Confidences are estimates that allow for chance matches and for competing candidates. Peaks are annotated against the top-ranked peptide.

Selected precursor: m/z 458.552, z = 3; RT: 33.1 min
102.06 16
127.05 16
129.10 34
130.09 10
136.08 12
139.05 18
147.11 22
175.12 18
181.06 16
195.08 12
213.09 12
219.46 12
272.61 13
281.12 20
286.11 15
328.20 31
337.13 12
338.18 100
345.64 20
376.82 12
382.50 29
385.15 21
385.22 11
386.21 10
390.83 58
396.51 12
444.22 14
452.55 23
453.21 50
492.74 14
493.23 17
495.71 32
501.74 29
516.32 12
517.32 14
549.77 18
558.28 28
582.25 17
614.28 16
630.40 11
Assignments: 147.11 = y1+ +K; 444.22 = y6++; 501.74 = y7++ +D; 558.28 = y8++ +I; 614.28 = b9++; 129.10 = y1-H2O+; 130.09 = y1-NH3+; 492.74 = y7-H2O++; 493.23 = y7-NH3++; 549.77 = y8-NH3++; 102.06 = a1+; 452.55 = precursor-H2O+++; 385.22 = internal IDR
Best candidate: EEIDREFH[Carbamidomethyl]NK 0.25 / EEIDRE[Carbamidomethyl]FHNK 0.10 / none of these 0.65
The site of the modification is ambiguous.

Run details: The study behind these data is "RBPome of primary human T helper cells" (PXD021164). organism=Homo sapiens. Conditions of this sample: material: CD4+ T helper cells (TH0 culture); treatment: UV crosslinking; extract: oligo-dT RNA interactome capture eluate, RNase treated. Digested with trypsin. Precursors were fragmented using HCD; instrument: Q Exactive HF.